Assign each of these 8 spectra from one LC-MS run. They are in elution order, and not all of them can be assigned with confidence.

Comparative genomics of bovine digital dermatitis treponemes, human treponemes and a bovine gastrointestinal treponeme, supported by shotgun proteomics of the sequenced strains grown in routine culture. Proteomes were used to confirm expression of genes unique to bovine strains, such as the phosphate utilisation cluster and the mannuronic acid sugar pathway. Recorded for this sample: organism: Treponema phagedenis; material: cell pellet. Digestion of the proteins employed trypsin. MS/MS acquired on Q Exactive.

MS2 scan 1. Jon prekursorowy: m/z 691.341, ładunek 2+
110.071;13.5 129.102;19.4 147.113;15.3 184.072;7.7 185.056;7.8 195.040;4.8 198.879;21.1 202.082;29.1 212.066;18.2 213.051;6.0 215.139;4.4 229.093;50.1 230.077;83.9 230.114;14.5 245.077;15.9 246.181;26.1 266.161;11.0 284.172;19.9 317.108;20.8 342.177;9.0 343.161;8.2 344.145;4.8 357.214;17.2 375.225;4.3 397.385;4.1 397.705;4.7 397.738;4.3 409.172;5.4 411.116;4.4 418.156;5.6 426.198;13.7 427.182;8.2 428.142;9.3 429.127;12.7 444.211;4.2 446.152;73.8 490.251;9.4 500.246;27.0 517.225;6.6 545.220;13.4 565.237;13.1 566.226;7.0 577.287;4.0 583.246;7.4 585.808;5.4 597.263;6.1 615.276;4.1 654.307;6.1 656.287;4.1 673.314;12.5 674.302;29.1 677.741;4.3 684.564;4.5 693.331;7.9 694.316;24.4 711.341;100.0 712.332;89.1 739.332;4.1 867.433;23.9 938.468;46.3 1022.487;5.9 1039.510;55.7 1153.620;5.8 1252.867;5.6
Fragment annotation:
Imm-H 110.07
y1-H2O 129.10
y1 147.11
a2 202.08
b2-H2O 212.07
b2-NH3 213.05
IT internal 215.14
b2 230.08
TAG internal 230.11
y2-H2O 266.16
y2 284.17
b3 343.16
b4-H2O 426.20
b4-NH3 427.18
b4 444.21
y4 500.25
PNSEH internal 565.24
y5-NH3 597.26
b7-NH3 654.31
y6-H2O 693.33
y6-NH3 694.32
y6 711.34
y8 867.43
y9 938.47
y10-NH3 1022.49
y10 1039.51
Peptide: NN(+0.98)ITAGVPNSEHK (confidence 0.75) / N(+0.98)NITAGVPNSEHK (confidence 0.20)

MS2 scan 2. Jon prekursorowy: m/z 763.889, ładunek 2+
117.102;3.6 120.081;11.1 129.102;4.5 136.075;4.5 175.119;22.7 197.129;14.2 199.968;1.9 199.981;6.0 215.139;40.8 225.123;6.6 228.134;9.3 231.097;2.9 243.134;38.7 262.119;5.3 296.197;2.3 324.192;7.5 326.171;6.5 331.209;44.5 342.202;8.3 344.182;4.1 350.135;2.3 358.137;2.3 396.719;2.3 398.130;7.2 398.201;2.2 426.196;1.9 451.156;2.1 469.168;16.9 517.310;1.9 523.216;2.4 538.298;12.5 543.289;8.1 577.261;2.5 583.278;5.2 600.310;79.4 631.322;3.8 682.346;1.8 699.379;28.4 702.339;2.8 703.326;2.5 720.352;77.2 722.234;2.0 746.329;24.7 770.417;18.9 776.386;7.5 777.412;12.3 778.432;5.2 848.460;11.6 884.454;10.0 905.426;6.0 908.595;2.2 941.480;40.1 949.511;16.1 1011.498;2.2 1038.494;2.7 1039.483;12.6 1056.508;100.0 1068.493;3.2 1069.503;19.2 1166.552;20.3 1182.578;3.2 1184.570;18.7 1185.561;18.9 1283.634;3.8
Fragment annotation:
y1 175.12
a2 215.14
b2-H2O 225.12
VQ internal 228.13
b2 243.13
b3-H2O 324.19
y3 331.21
b3 342.20
N(+0.98)GNA internal 358.14
y5 543.29
y6-NH3 583.28
y6 600.31
y7-NH3 682.35
y7 699.38
y8 770.42
y9 884.45
y10 941.48
y11-H2O 1038.49
y11-NH3 1039.48
y11 1056.51
y12-H2O 1166.55
y12 1184.57
y13 1283.63
Peptide: ELVQN(+0.98)GNAVGPDGVR as its M+1 isotope (confidence 0.90)
Order not fixed by the main ion series: E1-L2, P11-D12, G13-V14

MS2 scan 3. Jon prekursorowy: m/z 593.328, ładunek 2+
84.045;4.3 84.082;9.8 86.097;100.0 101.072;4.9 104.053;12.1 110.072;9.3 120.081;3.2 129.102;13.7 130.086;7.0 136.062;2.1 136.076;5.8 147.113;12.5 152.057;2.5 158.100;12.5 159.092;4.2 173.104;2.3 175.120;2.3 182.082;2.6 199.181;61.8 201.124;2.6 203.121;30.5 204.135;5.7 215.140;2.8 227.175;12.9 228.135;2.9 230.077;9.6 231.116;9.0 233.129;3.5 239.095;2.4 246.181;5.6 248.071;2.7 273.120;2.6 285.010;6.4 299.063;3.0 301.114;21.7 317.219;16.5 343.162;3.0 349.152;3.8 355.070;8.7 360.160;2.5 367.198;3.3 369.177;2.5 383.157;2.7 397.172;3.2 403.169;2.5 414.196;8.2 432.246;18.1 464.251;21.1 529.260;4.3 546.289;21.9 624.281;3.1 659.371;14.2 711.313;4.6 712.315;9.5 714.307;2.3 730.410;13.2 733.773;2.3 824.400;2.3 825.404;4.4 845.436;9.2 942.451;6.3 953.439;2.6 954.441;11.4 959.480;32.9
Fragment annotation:
Imm-K-NH3 84.08
Imm-L/I 86.10
y1-H2O 129.10
y1-NH3 130.09
y1 147.11
a2 199.18
b2 227.18
IN internal 228.14
ND internal 230.08
y2 246.18
NDA internal 301.11
y3 317.22
IND internal 343.16
INDA internal 414.20
y4 432.25
y5-NH3 529.26
y5 546.29
y6 659.37
y7 730.41
y8 845.44
y9-NH3 942.45
y9 959.48
Peptide: LINDAINN(+0.98)AVK (confidence 0.98)
Order not fixed by the main ion series: none

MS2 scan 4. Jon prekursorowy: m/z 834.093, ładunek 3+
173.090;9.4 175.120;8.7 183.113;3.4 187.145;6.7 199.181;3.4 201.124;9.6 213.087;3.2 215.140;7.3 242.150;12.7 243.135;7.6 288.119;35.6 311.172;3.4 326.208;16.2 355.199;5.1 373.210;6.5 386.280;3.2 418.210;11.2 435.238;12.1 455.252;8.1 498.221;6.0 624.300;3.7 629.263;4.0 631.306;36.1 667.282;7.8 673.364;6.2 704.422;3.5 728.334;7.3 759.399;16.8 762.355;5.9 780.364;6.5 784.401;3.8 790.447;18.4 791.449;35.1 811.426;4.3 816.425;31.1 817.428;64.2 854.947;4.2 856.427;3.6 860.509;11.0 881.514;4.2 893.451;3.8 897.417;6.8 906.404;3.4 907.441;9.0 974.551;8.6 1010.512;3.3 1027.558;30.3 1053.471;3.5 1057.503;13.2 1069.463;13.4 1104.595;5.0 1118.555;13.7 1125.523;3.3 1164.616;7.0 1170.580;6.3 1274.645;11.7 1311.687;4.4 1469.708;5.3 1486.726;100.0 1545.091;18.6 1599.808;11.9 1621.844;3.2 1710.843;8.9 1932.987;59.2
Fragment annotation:
b6 667.28
y6 704.42
b7-H2O 762.36
b7 780.36
y8 860.51
b8 893.45
y9 974.55
b9 1053.47
Peptide: ANHENTIIC(+57.02)QTLENGVLTTELK as its M+2 isotope (confidence 0.75) / something unlisted (confidence 0.25)

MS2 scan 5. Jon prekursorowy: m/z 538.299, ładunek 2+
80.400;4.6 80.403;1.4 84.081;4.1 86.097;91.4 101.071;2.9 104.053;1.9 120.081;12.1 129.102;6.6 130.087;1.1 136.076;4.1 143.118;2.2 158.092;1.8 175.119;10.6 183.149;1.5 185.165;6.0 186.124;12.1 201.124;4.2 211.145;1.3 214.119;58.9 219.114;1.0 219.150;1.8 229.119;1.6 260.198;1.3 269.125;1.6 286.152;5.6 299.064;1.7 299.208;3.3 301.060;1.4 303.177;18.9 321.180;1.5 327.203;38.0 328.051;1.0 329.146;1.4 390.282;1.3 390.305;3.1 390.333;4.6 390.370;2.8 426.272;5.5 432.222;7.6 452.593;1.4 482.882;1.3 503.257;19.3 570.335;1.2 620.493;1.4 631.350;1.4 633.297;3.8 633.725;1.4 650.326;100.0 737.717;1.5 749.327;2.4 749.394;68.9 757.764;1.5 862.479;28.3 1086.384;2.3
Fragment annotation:
Imm-L/I 86.10
Imm-Q 101.07
Imm-F 120.08
y1-NH3 158.09
y1 175.12
a2 186.12
b2 214.12
FA internal 219.11
y2-NH3 286.15
a3 299.21
y2 303.18
b3 327.20
AEQ internal 329.15
b4 426.27
y3 432.22
y4 503.26
y5-NH3 633.30
y5 650.33
y6 749.39
y7 862.48
Peptide: (+43.01)-GILVFAEQR (confidence 0.85) / something unlisted (confidence 0.15)
Order not fixed by the main ion series: G1-I2

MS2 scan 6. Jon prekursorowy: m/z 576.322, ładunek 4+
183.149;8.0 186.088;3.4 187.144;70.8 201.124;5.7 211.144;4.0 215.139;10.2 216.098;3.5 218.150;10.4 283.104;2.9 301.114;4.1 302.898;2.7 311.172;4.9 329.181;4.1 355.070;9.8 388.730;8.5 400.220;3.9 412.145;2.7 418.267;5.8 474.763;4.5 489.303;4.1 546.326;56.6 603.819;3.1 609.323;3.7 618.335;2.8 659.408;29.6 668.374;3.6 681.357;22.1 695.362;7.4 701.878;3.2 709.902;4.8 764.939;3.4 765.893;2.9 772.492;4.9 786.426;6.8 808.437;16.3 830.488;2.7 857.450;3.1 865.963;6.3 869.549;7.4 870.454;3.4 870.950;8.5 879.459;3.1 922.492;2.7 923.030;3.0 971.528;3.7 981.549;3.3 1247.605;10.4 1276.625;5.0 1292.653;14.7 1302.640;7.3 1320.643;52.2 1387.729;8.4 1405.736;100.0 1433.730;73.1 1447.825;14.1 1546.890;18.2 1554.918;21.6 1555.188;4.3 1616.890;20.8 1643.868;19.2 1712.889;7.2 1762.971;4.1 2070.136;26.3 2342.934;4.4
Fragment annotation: nothing assigned
Peptide: unknown

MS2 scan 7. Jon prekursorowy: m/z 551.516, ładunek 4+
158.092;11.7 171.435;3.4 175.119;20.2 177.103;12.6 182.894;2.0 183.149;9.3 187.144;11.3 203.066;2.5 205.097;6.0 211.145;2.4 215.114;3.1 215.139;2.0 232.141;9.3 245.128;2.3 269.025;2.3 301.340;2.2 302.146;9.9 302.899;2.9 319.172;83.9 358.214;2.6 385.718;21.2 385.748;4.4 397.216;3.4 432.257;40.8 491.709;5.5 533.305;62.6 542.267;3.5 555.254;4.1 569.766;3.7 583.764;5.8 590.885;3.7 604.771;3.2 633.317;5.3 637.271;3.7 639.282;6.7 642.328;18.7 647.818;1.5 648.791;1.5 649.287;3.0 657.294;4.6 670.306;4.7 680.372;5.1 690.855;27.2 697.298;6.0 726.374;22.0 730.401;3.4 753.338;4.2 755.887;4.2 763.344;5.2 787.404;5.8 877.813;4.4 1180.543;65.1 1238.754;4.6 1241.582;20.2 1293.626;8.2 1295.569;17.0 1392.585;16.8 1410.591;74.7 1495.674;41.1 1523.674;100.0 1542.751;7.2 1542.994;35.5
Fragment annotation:
y1-NH3 158.09
y1 175.12
PI-CO internal 183.15
TI-CO internal 187.14
a2 203.07
PI internal 211.15
y2-NH3 215.11
TI internal 215.14
y2 232.14
PF internal 245.13
y3-NH3 302.15
y3 319.17
PFL internal 358.21
y4 432.26
y5 533.31
b11-H2O 2+ 639.28
b6-NH3 657.29
y6 680.37
b13-H2O 2+ 753.34
b7 787.40
b11 1295.57
b12-H2O 1392.59
b12 1410.59
a13 1495.67
b13 1523.67
Peptide: DDAKPFLMPIEDIFTISGR + a calcium ion in place of two protons (+37.947 Da) (site open) (confidence 0.90)

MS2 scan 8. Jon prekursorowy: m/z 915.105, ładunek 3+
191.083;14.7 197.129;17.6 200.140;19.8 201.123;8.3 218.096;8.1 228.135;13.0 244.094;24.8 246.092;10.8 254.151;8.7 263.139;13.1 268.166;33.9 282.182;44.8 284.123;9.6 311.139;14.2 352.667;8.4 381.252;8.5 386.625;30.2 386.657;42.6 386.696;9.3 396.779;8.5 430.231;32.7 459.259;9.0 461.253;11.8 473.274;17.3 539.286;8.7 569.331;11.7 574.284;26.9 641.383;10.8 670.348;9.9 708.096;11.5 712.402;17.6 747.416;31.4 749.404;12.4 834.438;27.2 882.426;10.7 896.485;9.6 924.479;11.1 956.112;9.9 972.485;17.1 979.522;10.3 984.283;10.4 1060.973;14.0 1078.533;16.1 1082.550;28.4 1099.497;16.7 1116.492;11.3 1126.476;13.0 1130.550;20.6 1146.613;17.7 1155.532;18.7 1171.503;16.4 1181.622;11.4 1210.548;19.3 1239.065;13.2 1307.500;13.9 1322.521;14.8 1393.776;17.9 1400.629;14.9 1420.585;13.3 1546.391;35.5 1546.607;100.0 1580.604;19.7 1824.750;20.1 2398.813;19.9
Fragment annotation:
b2 197.13
b3 268.17
b4 381.25
y3 461.25
y19 2+ 1060.97
y20-H2O 2+ 1116.49
y11 1307.50
y12 1420.59
y13 1580.60
Peptide: VPALIEAGADILC(+57.02)IDSSDGFSEWQK with a sodium ion in place of a proton (+21.982 Da); the site is not settled (confidence 0.40) / something unlisted (confidence 0.60)